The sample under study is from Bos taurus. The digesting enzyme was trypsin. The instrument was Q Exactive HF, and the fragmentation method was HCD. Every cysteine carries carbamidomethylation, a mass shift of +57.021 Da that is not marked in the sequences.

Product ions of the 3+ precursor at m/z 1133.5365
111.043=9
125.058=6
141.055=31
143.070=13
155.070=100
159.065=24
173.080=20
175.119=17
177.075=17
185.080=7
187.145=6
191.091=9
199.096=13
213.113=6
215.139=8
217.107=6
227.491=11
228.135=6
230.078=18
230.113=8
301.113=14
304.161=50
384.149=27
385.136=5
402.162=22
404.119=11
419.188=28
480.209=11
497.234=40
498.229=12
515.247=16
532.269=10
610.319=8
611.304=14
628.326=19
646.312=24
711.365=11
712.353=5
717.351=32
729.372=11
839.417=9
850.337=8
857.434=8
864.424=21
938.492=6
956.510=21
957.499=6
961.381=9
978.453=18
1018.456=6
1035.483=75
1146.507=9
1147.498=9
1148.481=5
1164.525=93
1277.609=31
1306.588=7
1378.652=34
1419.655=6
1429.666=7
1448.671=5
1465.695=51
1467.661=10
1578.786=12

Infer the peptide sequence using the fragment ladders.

Given a precursor m/z of 1133.5365 and a charge of 3+, the neutral mass equals 3397.588 Da.

y ions, from the C-terminus, starting at water plus a proton (19.018):
y1 175.119: +156.101 = R
y2 304.161: +129.042 = E
y3 419.188: +115.027 = D
y4 532.269: +113.081 = L/I
y5 646.312: +114.043 = N
y6 717.351: +71.039 = A
y7 864.424: +147.073 = F
y8 978.453: +114.029 = N
y9 1035.483: +57.030 = G
y10 1164.525: +129.042 = E
y11 1277.609: +113.084 = L/I
y12 1378.652: +101.043 = T
y13 1465.695: +87.043 = S
y14 1578.786: +113.091 = L/I
Taking the last y ion from MH+ leaves 1819.81 = unidentified residues

b ladder (N-terminus first), start = proton (1.007):
b2 230.078: +229.071 = a gap, perhaps D + N
b3 301.113: +71.035 = A
b4 402.162: +101.049 = T
b5 515.247: +113.085 = L/I
b6 628.326: +113.079 = L/I
b7 729.372: +101.046 = T
b8 857.434: +128.062 = Q
b9 956.510: +99.076 = V

Joining the ladders at b 956.510 and y 1578.786: 864.31 = unidentified residues

So far the sequence reads [229.071 Da]ATLLTQV[864.31 Da]LSTLEGNFANLDER, with masses in place of the unread parts. I and L are not distinguished.

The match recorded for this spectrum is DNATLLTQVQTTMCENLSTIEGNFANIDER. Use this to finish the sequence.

DN weighs 229.070, for the gap of 229.071.
QTTMC[Carbamidomethyl]EN weighs 864.311, for the gap of 864.31.
Whole peptide: calculated 3397.577 Da, measured 3397.588.

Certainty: 0.99
Ions assigned: y1 175.119 | internal-TL-CO 187.145 | internal-TL 215.139 | internal-QV 228.135 | b2 230.078 | internal-TQ 230.113 | b3 301.113 | y2 304.161 | b4-H2O 384.149 | b4-NH3 385.136 | b4 402.162 | y3 419.188 | b5-H2O 497.234 | b5-NH3 498.229 | b5 515.247 | y4 532.269 | b6-H2O 610.319 | b6-NH3 611.304 | b6 628.326 | y5 646.312 | b7-H2O 711.365 | b7-NH3 712.353 | y6 717.351 | b7 729.372 | b8-H2O 839.417 | b8 857.434 | y7 864.424 | b9-H2O 938.492 | b9 956.510 | y8 978.453 | y9-NH3 1018.456 | y9 1035.483 | y10-H2O 1146.507 | y10-NH3 1147.498 | y10 1164.525 | y11 1277.609 | y12 1378.652 | y13-NH3 1448.671 | y13 1465.695 | y14 1578.786